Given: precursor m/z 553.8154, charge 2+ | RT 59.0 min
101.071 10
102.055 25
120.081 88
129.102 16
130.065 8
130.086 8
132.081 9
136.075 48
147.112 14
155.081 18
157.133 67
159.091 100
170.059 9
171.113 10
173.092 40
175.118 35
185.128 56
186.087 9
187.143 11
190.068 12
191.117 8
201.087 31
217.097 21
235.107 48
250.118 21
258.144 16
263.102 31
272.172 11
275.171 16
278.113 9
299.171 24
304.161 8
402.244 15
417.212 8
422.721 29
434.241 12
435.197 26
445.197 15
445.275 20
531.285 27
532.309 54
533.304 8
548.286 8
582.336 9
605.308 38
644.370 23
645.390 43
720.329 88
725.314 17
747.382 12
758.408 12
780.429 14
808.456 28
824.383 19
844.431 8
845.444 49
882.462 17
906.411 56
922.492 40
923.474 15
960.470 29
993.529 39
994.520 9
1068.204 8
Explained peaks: 147.112: y1 +K; 275.171: y2 +Q; 445.275: y4 +GL; 532.309: y5 +S; 645.390: y6 +I; 808.456: y7 +Y; 922.492: y8 +N; 993.529: y9 +A; 185.128: b2 +IA; 299.171: b3 +N; 129.102: y1-H2O; 130.086: y1-NH3; 258.144: y2-NH3; 157.133: a2; 101.071: imm(Q); 136.075: imm(Y)
Ranking:
* IANYISGLQK (99%)
Modified residues: none
Calculated monoisotopic mass: 1105.6132 Da
Precursor error: +2.8 ppm
Matched intensity: 31%
Backbone bonds with an ion: 8 of 9
Residues whose order the peaks leave open: G7-L8
Another precursor seems to contribute: FDSNLENLR [z=2] - 175.118: y1; 263.102: b2; 402.244: y3; 531.285: y4; 644.370: y5; 758.408: y6; 845.444: y7; 960.470: y8

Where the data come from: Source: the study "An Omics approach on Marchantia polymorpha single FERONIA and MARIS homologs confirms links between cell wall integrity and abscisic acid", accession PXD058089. Sample: Marchantia polymorpha. The sample: run type: fraction series; material: thallus with rhizoids; pooled conditions: Tak-1, Tak-2, Mpfer-1, Mpmri-1; extract: strong cation exchange fractionation; fraction: SCX fraction 6. Digest: trypsin. MS instrument: Q Exactive Plus | fragmentation: HCD.